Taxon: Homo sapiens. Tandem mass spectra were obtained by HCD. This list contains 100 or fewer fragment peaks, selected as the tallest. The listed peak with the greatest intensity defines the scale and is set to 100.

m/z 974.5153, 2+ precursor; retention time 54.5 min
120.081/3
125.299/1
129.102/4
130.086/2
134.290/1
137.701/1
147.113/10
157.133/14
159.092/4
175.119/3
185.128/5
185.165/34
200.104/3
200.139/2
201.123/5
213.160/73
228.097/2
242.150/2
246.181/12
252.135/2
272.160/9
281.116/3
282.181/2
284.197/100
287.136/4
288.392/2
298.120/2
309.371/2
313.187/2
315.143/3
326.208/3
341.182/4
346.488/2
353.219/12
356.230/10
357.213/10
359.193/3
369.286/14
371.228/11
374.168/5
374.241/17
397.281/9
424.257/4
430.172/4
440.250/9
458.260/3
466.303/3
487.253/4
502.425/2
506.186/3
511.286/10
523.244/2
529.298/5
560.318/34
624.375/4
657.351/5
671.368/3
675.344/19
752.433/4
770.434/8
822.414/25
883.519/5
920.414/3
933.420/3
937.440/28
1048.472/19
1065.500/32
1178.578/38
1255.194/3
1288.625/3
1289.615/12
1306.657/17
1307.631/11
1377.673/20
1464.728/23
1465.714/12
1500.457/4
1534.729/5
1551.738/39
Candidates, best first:
1. IVAISSAQLQDFDWQVK [99%]
Chemical formula: C89H138N22O27
Calculated mass: 1947.0102 Da
Cleavages seen: 13 of 16
Taxon: Homo sapiens
Order not shown by the fragments: I1-V2, A7-Q8
Peak annotations:
  120.081 F immonium
  129.102 y1-H2O
  130.086 y1-NH3
  147.113 y1
  157.133 int. AI-CO
  159.092 W immonium
  185.128 int. AI
  185.165 a2
  200.104 int. AQ
  201.123 int. IS
  213.160 b2
  242.150 int. QL
  246.181 y2
  272.160 int. AIS
  284.197 b3
  287.136 int. SAQ
  313.187 int. AQL
  315.143 int. WQ
  356.230 y3-H2O
  357.213 y3-NH3
  359.193 int. AISS
  369.286 a4
  371.228 int. VAIS
  374.168 int. SSAQ
  374.241 y3
  397.281 b4
  430.172 int. DWQ
  466.303 b5-H2O
  506.186 int. QDFD
  560.318 y4
  624.375 b7-H2O
  675.344 y5
  752.433 b8-H2O
  770.434 b8
  822.414 y6
  883.519 b9
  920.414 y7-NH3
  937.440 y7
  1048.472 y8-NH3
  1065.500 y8
  1178.578 y9
  1288.625 y10-H2O
  1289.615 y10-NH3
  1377.673 y11
  1534.729 y13-NH3
  1551.738 y13